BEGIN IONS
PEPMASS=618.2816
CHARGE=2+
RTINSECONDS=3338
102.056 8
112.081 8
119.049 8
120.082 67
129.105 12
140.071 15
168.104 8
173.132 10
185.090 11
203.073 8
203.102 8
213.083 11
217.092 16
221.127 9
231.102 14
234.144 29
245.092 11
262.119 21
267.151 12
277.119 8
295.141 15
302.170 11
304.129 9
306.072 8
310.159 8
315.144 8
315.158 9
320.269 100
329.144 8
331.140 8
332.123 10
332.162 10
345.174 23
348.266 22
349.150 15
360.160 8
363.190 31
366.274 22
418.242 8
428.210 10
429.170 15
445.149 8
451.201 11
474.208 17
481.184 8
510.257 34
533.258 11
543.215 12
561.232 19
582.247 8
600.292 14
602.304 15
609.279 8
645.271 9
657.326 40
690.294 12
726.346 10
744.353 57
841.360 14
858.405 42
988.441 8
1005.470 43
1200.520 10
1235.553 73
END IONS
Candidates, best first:
* ETFNSFFESK (prob. 99%)
Modifications: none
Calculated monoisotopic mass: 1234.5506 Da
Explained intensity: 54%
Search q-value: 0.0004
Precursor neutral mass: 1234.549 Da
Order not shown by the fragments: E1-T2, S9-K10
Labelled peaks:
* 1235.553 = p
* 120.082 = imm(F)
* 744.353 = y6
* 1005.470 = y8
* 858.405 = y7
* 657.326 = y5
* 510.257 = y4
* 363.190 = y3
* 234.144 = y2
* 345.174 = y3-H2O
* 262.119 = int. FN
* 561.232 = b5-H2O
* 474.208 = b4-H2O
* 349.150 = int. FNS
* 231.102 = b2
* 841.360 = y7-NH3
* 213.083 = b2-H2O
* 726.346 = y6-H2O
* 609.279 = p-H2O 2+
* 203.102 = a2
* 102.056 = a1
* 331.140 = int. FNS-H2O
* 360.160 = b3-H2O
* 988.441 = y8-NH3
* 277.119 = int. FE

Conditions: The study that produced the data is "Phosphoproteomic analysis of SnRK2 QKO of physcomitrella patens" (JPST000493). Recorded for this sample: organism: Physcomitrella patens. For digestion, trypsin was used. Acquisition was done on TripleTOF 5600.